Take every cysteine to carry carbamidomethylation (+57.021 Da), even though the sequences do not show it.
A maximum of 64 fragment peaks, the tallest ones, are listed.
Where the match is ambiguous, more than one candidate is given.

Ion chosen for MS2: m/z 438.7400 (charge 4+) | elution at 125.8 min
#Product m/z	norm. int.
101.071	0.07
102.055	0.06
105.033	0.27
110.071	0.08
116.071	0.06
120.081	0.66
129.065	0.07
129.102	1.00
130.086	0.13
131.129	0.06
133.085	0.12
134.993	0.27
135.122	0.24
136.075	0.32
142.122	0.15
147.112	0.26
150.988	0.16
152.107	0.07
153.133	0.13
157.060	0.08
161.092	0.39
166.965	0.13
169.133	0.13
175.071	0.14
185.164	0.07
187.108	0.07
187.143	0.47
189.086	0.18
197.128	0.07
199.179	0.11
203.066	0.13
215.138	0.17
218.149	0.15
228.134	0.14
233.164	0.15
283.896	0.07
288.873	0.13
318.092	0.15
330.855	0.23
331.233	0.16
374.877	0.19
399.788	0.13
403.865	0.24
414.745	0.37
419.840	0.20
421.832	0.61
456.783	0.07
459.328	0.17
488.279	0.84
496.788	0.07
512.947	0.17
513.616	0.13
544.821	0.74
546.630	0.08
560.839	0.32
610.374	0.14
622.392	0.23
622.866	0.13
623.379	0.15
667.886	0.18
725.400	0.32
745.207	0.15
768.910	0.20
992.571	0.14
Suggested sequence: LTSDDVKEQIYKLAK via the M+1 peak
Confidence: highly likely, 90%
Mods: none
Theoretical neutral mass: 1749.9513 Da
Bond coverage: 12 of 14
From protein: Small ribosomal subunit protein uS15 (RPS13, P62277)
Protein positions: 28-42
Order taken from the database: E8-I10
Interpreted peaks: 101.071 (imm Q); 102.055 (imm E); 129.102 (y1-H2O); 130.086 (y1-NH3); 136.075 (imm Y); 147.112 (y1); 187.143 (a2); 197.128 (b2-H2O); 215.138 (b2); 218.149 (y2); 318.092 (int(SDD)); 331.233 (y3); 459.328 (y4); 488.279 (y8-NH3 2+); 496.788 (y8 2+); 512.947 (y13 3+); 546.630 (y14 3+); 560.839 (y9 2+); 610.374 (y10 2+); 622.392 (y5); 667.886 (y11 2+); 725.400 (y12 2+); 768.910 (y13 2+); 992.571 (y8)

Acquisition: The specimen is from Homo sapiens. Proteomic profiling of the brain-metastatic breast cancer cell line 231-BR, looking for biomarkers and therapeutic targets of brain metastasis. The runs appear to be fractions or samples (S1-S4) with replicate injections. Proteolysis was carried out with trypsin. Fragmentation = HCD.